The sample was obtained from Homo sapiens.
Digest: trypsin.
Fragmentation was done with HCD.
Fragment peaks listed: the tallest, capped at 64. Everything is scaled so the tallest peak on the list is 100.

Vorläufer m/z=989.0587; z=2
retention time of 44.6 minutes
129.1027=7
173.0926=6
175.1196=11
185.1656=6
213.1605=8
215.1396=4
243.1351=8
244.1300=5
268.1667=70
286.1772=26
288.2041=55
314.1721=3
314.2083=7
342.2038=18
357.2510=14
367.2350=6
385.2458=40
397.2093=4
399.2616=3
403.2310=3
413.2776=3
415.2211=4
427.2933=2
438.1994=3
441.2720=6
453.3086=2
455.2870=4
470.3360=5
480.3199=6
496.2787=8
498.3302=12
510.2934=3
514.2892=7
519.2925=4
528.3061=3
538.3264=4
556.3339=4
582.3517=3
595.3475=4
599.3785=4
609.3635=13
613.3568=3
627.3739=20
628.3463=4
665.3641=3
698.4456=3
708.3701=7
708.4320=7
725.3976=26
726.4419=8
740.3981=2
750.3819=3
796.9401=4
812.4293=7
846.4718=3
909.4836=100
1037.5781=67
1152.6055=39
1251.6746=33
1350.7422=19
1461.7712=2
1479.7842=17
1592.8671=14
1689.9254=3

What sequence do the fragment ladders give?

In neutral form, the 2+ precursor at m/z 989.0587 has a mass of 1976.103 Da.

y ions in order from the C-terminus, measured from water plus a proton (19.018):
y1 175.1196: +156.1018 = R
y2 288.2041: +113.0845 = L/I
y3 403.2310: +115.0269 = D
y5 628.3463: +225.1153 = maybe P + Q; order not shown
y6 725.3976: +97.0513 = P
y7 812.4293: +87.0317 = S
y8 909.4836: +97.0543 = P
y9 1037.5781: +128.0945 = K
y10 1152.6055: +115.0274 = D
y11 1251.6746: +99.0691 = V
y12 1350.7422: +99.0676 = V
y13 1479.7842: +129.0420 = a gap consistent with E
y14 1592.8671: +113.0829 = L/I
Interval from the last y ion to the full peptide (MH+): 384.24 = a stretch of undetermined residues

With a proton (1.007) as the starting point, the b ladder from the N-terminus reads:
b2 173.0926: +172.0853 = maybe A + T; order not shown
b3 286.1772: +113.0846 = L/I
b4 385.2458: +99.0686 = V
b5 498.3302: +113.0844 = L/I
b6 627.3739: +129.0437 = a gap consistent with E
b7 726.4419: +99.0680 = V
b(n) 1689.9254: +963.4835 = a stretch of undetermined residues
From the final b ion to the full peptide (MH+, water subtracted): 269.17 = maybe L/I + R; order not shown

From these steps alone: [gap 172.0853]LVL[gap 129.0437]VVDKPSP[gap 225.1153]DLR. Each L may be isoleucine.

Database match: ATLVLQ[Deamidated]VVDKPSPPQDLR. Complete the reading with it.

- AT: calculated 172.085, observed 172.0853
- Q[Deamidated]: calculated 129.043, observed 129.0437
- PQ: calculated 225.111, observed 225.1153
Its calculated mass is 1976.094 Da, and the precursor gives 1976.103.

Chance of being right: 0.99
Peak labels: 175.1196 = y1; 288.2041 = y2; 403.2310 = y3; 628.3463 = y5; 725.3976 = y6; 812.4293 = y7; 909.4836 = y8; 1037.5781 = y9; 519.2925 = y9^2; 1152.6055 = y10; 1251.6746 = y11; 1350.7422 = y12; 1479.7842 = y13; 740.3981 = y13^2; 1592.8671 = y14; 796.9401 = y14^2; 846.4718 = y15^2; 173.0926 = b2; 286.1772 = b3; 385.2458 = b4; 498.3302 = b5; 627.3739 = b6; 726.4419 = b7; 1689.9254 = b16; 708.3701 = y6-NH3; 1461.7712 = y13-H2O; 268.1667 = b3-H2O; 367.2350 = b4-H2O; 480.3199 = b5-H2O; 609.3635 = b6-H2O; 708.4320 = b7-H2O; 357.2510 = a4; 470.3360 = a5; 599.3785 = a6; 698.4456 = a7; 185.1656 = LV-CO internal; 213.1605 = LV internal; 215.1396 = TL internal; 243.1351 = LQ[Deamidated] internal; 244.1300 = DK internal; 314.1721 = VVD internal; 314.2083 = TLV internal; 342.2038 = VLQ[Deamidated] internal; 427.2933 = TLVL internal; 438.1994 = PPQD internal; 441.2720 = VLQ[Deamidated]V internal; 455.2870 = LVLQ[Deamidated] internal